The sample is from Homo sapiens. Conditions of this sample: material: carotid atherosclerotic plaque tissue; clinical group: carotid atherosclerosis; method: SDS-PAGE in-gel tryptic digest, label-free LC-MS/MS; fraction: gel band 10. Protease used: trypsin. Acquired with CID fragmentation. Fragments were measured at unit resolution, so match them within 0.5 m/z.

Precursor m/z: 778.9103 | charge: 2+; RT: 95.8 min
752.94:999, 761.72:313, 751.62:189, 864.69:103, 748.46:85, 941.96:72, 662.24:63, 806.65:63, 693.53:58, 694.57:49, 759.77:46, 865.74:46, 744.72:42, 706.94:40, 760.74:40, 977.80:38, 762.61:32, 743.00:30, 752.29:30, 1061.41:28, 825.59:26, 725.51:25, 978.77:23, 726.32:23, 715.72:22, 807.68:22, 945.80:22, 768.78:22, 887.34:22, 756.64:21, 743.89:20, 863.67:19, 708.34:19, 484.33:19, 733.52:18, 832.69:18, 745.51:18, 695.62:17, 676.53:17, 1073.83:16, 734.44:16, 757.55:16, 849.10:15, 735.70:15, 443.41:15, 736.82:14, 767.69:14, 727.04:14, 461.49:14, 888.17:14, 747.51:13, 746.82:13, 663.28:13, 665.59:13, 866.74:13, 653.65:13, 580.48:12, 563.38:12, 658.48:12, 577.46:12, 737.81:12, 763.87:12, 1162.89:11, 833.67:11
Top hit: SFC(cam)K(cam)ILGPLSYSK
Conf.: 45%
Could also be: (cam)-SFC(cam)KILGPLSYSK, probability 40%
From protein: Lumican (LUM, P51884)
Protein positions: 293-305
Assignments for the leading candidate: y7 = 751.62, y8 = 864.69, y9 = 977.80, b5 = 693.53, b6 = 806.65, b6 13C = 807.68, y8 13C = 865.74, y9 13C = 978.77